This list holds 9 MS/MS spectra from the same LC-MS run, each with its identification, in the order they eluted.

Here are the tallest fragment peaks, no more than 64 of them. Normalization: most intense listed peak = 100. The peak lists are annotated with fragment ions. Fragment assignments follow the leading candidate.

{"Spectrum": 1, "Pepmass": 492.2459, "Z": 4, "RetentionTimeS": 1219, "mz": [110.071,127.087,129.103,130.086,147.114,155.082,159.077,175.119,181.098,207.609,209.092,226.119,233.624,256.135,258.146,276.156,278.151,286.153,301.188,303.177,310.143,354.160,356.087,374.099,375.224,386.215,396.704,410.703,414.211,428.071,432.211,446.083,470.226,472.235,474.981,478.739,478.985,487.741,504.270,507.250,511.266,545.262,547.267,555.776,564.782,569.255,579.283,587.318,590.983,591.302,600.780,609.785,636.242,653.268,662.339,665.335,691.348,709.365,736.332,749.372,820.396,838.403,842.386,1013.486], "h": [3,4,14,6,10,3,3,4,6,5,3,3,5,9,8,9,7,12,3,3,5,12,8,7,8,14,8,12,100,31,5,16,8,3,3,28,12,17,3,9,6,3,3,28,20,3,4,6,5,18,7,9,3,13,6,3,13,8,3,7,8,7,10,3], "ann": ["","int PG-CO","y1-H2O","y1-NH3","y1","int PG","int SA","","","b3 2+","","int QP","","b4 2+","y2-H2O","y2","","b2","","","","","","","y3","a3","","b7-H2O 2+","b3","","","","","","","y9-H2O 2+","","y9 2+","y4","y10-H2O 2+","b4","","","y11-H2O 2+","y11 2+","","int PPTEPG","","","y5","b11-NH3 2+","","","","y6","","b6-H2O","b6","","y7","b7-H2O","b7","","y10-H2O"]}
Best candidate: REQPPTEPGPQSASEVEK
Reliability: very high, 99%
Backbone bonds with an ion: 13 of 17
Precursor neutral mass: 1964.954 Da

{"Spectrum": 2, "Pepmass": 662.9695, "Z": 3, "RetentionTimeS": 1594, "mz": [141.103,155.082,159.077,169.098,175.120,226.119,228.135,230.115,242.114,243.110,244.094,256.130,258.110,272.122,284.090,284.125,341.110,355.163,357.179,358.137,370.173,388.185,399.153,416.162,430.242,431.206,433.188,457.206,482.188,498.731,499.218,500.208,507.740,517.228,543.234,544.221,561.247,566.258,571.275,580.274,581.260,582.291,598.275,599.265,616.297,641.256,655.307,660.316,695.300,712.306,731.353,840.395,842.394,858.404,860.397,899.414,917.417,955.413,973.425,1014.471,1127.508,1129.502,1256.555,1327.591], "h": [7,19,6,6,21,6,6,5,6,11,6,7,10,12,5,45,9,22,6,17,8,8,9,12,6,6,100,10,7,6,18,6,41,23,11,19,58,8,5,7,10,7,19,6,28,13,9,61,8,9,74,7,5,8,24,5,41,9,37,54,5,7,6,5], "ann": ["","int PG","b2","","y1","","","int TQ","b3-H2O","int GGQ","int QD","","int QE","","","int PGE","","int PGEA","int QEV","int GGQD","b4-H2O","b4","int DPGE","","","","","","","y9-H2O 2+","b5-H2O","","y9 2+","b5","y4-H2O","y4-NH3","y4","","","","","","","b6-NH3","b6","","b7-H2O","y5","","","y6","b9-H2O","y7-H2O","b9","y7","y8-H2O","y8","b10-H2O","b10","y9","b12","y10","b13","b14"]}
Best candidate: TGTQEVGGQDPGEAVQ(deam)PC(cam)R
Reliability: very high, 99%
Backbone bonds with an ion: 12 of 18
Precursor neutral mass: 1985.887 Da

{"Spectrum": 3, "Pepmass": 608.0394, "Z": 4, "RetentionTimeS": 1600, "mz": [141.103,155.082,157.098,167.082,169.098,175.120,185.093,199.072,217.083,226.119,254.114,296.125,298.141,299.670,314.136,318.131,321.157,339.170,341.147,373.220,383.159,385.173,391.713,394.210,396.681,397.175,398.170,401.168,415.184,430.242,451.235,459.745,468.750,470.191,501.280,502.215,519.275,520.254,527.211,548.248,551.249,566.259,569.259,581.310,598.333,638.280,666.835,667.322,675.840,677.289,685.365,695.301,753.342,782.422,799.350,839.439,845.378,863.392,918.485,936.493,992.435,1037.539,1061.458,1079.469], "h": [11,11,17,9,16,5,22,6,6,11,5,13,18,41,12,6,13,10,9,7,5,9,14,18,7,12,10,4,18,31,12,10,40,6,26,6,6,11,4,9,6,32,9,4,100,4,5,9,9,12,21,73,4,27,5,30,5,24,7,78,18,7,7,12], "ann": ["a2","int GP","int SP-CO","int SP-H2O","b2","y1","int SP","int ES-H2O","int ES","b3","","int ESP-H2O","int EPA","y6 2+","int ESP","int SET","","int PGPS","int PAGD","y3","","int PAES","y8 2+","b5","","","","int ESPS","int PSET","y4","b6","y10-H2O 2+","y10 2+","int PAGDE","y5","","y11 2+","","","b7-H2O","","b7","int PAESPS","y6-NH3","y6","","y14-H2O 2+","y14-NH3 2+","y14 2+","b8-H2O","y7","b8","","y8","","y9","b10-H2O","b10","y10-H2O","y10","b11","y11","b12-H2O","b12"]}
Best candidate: PAGPAGDEPAESPSETPGPSPAGPTR
Reliability: very high, 99%
Backbone bonds with an ion: 19 of 25
Precursor neutral mass: 2428.128 Da

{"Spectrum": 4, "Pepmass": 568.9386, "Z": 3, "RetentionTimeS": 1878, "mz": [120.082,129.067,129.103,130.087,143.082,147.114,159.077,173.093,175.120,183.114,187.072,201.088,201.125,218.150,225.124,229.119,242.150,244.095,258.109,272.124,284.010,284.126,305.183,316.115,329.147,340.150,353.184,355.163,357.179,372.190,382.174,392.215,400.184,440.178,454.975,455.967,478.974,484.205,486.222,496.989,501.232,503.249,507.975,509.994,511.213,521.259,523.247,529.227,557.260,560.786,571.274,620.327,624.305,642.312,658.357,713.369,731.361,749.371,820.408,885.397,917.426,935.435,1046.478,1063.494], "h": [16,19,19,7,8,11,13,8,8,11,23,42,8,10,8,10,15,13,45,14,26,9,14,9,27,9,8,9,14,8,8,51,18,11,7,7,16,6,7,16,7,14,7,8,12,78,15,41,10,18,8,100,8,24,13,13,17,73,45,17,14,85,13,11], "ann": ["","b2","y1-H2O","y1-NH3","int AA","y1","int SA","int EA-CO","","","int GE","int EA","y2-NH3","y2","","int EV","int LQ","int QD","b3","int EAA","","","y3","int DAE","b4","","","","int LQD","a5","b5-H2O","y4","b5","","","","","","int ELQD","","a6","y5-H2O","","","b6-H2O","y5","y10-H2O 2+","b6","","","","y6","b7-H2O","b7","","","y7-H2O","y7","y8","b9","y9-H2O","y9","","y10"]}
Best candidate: AGEAAELQDAEVESSAK
Reliability: very high, 99%
Backbone bonds with an ion: 15 of 16
Precursor neutral mass: 1703.794 Da

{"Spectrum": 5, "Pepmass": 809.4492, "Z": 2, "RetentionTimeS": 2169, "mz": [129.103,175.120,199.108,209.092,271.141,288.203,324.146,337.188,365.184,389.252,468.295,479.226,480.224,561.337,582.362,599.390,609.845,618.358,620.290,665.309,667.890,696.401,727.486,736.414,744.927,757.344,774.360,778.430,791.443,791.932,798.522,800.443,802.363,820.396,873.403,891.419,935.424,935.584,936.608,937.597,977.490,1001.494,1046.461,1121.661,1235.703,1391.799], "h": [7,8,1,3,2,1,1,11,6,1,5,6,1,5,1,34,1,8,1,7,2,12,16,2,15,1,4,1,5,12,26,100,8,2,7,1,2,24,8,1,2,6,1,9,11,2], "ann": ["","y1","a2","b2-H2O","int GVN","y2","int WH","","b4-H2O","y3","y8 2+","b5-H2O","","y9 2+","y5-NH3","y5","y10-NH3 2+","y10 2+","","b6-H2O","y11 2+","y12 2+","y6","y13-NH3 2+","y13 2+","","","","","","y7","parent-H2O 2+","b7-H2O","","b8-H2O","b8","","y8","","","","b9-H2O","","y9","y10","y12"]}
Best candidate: EPGVNWHAKPLTLR
Reliability: very high, 99%
Backbone bonds with an ion: 12 of 13
Precursor neutral mass: 1616.884 Da

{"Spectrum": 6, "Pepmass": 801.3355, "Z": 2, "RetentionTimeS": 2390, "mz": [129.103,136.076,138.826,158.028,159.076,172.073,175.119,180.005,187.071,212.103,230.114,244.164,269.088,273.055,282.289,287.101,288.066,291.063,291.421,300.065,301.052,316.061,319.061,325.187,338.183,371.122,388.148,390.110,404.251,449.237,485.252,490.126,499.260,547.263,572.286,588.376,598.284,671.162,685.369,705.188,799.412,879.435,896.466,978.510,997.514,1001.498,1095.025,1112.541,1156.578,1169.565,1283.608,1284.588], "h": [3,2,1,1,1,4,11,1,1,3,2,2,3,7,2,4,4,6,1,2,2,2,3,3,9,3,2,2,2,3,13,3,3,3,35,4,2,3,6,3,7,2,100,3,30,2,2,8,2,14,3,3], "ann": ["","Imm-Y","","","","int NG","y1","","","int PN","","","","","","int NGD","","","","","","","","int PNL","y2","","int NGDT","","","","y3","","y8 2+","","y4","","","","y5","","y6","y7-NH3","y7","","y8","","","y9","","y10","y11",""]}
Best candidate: (carb)-DC(cam)NGDTPNLSFYR
Reliability: high, 90%
Backbone bonds with an ion: 11 of 12
Precursor neutral mass: 1600.656 Da

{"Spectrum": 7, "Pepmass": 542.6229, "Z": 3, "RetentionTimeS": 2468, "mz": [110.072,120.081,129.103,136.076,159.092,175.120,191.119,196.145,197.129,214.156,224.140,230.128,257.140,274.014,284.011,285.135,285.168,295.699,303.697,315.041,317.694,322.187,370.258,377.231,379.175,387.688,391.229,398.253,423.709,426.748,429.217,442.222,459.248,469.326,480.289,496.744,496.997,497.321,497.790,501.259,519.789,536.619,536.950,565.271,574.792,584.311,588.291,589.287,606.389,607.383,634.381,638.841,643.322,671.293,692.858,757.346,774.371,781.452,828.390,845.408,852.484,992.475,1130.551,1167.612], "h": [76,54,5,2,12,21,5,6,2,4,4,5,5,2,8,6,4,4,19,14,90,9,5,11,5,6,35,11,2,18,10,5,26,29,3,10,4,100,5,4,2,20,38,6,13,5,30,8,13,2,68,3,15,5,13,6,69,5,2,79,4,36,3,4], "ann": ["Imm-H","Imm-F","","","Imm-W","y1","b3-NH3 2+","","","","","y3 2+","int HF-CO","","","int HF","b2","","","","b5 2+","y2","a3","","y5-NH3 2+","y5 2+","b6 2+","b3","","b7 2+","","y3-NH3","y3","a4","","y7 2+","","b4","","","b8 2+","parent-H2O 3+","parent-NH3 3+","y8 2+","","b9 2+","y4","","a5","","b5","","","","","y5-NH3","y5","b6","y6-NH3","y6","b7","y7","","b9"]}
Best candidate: RQLVHFAWEHFR
Reliability: very high, 99%
Backbone bonds with an ion: 10 of 11
Precursor neutral mass: 1624.847 Da

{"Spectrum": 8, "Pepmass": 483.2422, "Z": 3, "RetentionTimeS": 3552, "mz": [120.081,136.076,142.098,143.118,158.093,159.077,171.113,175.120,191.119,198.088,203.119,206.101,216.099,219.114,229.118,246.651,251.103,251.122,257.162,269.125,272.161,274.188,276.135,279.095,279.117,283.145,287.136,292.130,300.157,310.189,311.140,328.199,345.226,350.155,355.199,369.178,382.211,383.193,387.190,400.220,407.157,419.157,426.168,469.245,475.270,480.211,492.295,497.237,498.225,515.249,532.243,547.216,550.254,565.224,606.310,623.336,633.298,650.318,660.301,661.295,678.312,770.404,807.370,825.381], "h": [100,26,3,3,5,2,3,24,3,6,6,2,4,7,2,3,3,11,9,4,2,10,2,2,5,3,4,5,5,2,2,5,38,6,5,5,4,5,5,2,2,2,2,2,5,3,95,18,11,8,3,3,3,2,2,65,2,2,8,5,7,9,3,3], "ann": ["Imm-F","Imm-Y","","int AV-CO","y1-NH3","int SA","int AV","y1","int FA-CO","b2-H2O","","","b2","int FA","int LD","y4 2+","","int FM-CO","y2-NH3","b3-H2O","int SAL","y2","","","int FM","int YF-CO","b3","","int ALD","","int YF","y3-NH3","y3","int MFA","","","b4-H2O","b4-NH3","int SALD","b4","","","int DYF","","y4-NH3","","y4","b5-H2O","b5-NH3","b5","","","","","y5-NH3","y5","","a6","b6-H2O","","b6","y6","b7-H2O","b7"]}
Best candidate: QSALDYFMFAVR
Reliability: very high, 99%
Backbone bonds with an ion: 10 of 11
Precursor neutral mass: 1446.705 Da

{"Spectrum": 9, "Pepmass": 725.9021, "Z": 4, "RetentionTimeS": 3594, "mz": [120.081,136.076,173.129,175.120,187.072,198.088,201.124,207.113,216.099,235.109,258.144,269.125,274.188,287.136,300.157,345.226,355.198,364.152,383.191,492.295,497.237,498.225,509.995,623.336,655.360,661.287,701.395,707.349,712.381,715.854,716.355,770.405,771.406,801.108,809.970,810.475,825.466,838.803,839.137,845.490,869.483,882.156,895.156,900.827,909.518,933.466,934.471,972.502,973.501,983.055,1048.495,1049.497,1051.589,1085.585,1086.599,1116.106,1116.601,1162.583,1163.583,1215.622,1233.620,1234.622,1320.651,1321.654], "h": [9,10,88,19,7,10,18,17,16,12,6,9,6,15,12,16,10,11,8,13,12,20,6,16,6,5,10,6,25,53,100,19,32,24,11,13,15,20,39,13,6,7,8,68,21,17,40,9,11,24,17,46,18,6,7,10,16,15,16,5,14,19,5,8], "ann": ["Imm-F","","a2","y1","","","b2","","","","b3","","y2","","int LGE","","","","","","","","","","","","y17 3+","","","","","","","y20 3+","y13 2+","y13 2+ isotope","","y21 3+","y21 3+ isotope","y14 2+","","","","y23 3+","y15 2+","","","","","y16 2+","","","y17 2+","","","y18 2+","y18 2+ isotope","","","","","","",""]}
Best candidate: SLGELGLEHFQAPLVRFFLEETLVR
Reliability: very high, 99%
Backbone bonds with an ion: 12 of 24
Precursor neutral mass: 2899.579 Da
Likely interfering peptide: QSALDYFMFAVR/2 at m/z 724.36, with 216.099 (b2); 287.136 (b3); 345.226 (y3); 492.295 (y4); 623.336 (y5); 770.405 (y6); 933.466 (y7); 1048.495 (y8)

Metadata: Source species: Homo sapiens. The digesting enzyme was trypsin. Dissociation method: HCD.